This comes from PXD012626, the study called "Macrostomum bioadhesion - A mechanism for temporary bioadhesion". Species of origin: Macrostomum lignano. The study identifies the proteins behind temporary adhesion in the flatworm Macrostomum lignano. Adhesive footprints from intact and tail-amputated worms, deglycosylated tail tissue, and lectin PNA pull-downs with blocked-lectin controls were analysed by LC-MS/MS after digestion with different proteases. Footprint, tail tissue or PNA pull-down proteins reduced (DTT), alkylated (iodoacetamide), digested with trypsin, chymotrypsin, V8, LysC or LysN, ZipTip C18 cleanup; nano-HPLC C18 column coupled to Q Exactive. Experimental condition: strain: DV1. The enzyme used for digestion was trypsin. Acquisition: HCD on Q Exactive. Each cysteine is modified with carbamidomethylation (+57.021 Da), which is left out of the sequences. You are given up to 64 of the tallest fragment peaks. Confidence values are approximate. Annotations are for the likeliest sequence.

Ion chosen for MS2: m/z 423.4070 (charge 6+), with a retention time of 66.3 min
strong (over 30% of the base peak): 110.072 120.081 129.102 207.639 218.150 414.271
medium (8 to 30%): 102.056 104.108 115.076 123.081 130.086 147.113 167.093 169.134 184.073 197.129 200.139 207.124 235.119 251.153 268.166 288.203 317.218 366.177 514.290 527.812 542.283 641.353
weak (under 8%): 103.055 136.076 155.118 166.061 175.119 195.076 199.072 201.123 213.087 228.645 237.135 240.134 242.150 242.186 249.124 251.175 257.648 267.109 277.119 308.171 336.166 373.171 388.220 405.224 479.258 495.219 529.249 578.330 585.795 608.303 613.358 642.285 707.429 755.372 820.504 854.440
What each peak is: y1 +K at 147.113; y2 +A at 218.150; y3 +V at 317.218; y4 +P at 414.271; y4 2+ at 207.639; y8 at 820.504; y10 2+ +PH at 527.812; b2 +LK at 242.186; b10 2+ at 585.795; y1-H2O at 129.102; y1-NH3 at 130.086; y2-H2O at 200.139; y2-NH3 at 201.123; internal VP-CO at 169.134; internal VP at 197.129; internal PH-CO at 207.124; internal PH at 235.119; internal VH at 237.135; internal FE-CO at 249.124; internal HE at 267.109; internal PVA at 268.166; internal FE at 277.119; internal HIG at 308.171; internal EVH at 366.177; internal PHIG at 405.224; internal VHEI at 479.258; internal EVHE at 495.219; internal PHIGH at 542.283; internal PHIGHV at 641.353; Imm-E at 102.056; Imm-H at 110.072; Imm-F at 120.081
Putative peptide: LKESAFEVHEIVVPHIGHVPVAK
Confidence in the match: good, 90%
Modifications: none | Elemental formula: C118H187N31O31 | Mass error: -1.0 ppm | Intensity explained: 73% | Cleavages seen: 8 of 22 | Neutral mass: 2534.398 Da | Order taken from the database: L1-K2, E3-E10, I11-V13, P14-H15, I16-V19